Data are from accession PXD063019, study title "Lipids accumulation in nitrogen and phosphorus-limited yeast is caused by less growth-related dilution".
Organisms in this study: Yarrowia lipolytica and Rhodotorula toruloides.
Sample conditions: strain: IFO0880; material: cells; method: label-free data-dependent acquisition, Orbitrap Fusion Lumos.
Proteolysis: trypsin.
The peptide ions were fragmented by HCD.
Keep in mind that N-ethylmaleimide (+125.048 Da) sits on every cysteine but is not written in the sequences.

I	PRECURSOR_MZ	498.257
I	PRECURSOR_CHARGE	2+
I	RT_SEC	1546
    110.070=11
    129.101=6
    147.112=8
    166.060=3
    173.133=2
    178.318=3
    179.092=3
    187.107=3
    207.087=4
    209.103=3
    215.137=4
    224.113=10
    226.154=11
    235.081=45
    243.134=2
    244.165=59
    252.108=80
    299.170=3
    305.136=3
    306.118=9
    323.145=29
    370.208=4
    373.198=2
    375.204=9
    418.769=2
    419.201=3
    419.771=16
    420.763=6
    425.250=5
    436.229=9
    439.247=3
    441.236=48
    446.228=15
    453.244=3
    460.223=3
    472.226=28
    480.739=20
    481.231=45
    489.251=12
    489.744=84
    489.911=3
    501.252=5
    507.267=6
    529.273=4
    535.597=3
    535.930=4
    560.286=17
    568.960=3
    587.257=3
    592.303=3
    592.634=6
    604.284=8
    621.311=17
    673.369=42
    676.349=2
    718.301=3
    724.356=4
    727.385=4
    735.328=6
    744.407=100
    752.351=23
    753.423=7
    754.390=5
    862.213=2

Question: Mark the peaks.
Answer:
147.112  y1 +K
244.165  y2 +P
375.204  y3 +M
489.251  y4 +N
560.286  y5 +A
673.369  y6 +L
744.407  y7 +A
441.236  y8(2+) +H
252.108  b2 +NH
323.145  b3 +A
436.229  b4 +L
507.267  b5 +A
621.311  b6 +N
752.351  b7 +M
129.101  y1-H2O
226.154  y2-H2O
472.226  y4-NH3
727.385  y7-NH3
235.081  b2-NH3
305.136  b3-H2O
306.118  b3-NH3
419.201  b4-NH3
604.284  b6-NH3
735.328  b7-NH3
224.113  a2
724.356  a7
489.744  precursor-NH3(2+)
209.103  int HA
299.170  int LAN
370.208  int ALAN
110.070  imm. H

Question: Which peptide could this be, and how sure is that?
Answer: NHALANMPK
Confidence in the match: 99%

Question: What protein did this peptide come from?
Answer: BY PROTMAP: gi|647401714|emb|CDR48069.1| RHTO0S16e00606g1_1 [Rhodosporidium toruloides] (FGENESH: predicted gene_9.131, A0A0K3CGU6, Rhodotorula toruloides), residues 177 to 185; it is shared, with other genes numbering 3.

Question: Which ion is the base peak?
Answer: m/z 744.407 is due to y7, that is, the last 7 residues (ALANMPK), charge 1+.

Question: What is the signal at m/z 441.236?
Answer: Identity of m/z 441.236: y8(2+) - the last 8 residues (HALANMPK), charge 2+.